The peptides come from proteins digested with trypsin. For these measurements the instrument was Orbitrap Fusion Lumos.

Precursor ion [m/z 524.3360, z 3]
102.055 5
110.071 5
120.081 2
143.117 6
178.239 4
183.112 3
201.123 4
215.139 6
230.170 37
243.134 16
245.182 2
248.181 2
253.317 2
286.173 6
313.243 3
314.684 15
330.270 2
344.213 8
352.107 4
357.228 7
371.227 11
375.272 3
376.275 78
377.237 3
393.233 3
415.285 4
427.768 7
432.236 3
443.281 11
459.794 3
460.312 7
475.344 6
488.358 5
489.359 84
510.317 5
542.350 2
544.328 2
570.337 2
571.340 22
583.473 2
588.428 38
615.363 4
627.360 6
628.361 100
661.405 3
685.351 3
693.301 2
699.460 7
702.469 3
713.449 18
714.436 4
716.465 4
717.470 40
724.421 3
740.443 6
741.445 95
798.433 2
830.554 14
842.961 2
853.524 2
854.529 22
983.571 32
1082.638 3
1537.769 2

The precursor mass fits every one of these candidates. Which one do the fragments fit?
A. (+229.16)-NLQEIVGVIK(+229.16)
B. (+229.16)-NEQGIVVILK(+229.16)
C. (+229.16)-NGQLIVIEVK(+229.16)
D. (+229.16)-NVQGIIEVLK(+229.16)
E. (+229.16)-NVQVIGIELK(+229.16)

D, i.e. (+229.16)-NVQGIIEVLK(+229.16).

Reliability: secure
Peak annotations: 376.275 -> y_1 | 489.359 -> y_2 | 245.182 -> y_2^2 | 588.428 -> y_3 | 717.470 -> y_4 | 830.554 -> y_5 | 344.213 -> b_1 | 443.281 -> b_2 | 571.340 -> b_3 | 628.361 -> b_4 | 741.445 -> b_5 | 854.529 -> b_6 | 983.571 -> b_7 | 1082.638 -> b_8 | 699.460 -> y_4-H2O | 724.421 -> b_5-NH3 | 415.285 -> a_2 | 713.449 -> a_5 | 215.139 -> int(IE-CO) | 243.134 -> int(IE) | 102.055 -> Imm-E | 230.170 -> cleaved tag